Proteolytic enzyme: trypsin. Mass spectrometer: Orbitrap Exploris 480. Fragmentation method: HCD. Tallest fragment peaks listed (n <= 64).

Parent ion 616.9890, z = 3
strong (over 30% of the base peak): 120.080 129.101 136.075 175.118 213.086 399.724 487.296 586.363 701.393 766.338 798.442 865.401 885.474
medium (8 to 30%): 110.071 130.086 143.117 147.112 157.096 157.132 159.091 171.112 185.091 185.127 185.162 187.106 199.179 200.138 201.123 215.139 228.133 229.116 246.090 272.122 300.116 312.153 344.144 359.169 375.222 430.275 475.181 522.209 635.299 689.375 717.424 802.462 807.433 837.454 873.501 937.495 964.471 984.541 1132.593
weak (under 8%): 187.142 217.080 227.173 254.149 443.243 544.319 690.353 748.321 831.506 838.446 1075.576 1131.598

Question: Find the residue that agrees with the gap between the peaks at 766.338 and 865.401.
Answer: Peak-to-peak difference 99.063; matches valine (V), residue mass 99.068.

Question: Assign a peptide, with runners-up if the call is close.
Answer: KYDDLMVVSPDVGGVVR
Est. probability: 99%

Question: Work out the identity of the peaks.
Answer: 129.101 internal VG-CO, 136.075 imm Y, 157.096 internal VG, 175.118 y_1, 185.091 internal SP, 187.106 internal VS, 201.123 internal DL-CO, 213.086 internal PD, 229.116 internal DL, 272.122 internal DVG, 300.116 internal SPD, 312.153 internal PDV, 344.144 internal DDL, 399.724 y_8^2+, 430.275 y_4, 443.243 y_9^2+, 475.181 internal DDLM, 487.296 y_5, 586.363 y_6, 635.299 b_5, 701.393 y_7, 766.338 b_6, 798.442 y_8, 865.401 b_7, 885.474 y_9, 964.471 b_8, 984.541 y_10

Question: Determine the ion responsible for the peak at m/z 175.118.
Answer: m/z 175.118, ion y_1, the last residue (R), charge 1+.